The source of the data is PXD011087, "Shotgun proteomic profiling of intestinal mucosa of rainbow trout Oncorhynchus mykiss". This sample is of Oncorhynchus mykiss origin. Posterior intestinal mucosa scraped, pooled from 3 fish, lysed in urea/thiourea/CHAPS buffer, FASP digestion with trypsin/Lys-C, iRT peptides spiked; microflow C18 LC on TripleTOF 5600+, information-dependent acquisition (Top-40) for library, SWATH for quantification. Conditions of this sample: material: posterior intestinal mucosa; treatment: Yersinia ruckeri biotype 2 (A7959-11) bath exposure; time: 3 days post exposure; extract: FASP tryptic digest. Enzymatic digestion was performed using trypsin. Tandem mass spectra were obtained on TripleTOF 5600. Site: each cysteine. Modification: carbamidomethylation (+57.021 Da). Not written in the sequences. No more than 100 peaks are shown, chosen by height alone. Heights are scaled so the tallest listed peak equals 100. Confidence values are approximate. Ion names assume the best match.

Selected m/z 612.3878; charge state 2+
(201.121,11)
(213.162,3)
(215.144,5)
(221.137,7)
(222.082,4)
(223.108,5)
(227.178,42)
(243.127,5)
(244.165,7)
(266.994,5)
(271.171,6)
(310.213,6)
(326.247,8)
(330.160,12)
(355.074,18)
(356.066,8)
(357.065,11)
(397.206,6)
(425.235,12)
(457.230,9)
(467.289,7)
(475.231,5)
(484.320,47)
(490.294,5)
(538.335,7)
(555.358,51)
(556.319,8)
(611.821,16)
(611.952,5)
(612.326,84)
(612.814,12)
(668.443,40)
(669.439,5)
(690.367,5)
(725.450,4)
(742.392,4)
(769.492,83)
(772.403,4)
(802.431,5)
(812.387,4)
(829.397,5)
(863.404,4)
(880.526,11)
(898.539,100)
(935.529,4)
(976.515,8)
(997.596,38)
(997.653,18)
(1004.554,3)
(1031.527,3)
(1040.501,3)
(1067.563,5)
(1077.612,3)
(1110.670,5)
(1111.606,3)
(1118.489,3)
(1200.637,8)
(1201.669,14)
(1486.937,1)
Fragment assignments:
484.320: y4
555.358: y5 +A
668.443: y6 +I
769.492: y7 +T
898.539: y8 +E
997.596: y9 +V
1110.670: y10 +L
227.178: b2 +LL
326.247: b3 +V
271.171: y2-NH3
467.289: y4-NH3
538.335: y5-NH3
880.526: y8-H2O
490.294: y9-H2O 2+
310.213: internal PVI
Best hit: LLVETIAPVIR (99%)
Modifications: none; Error: -3.2 ppm; Matched intensity: 55%; Backbone bonds with an ion: 7 of 10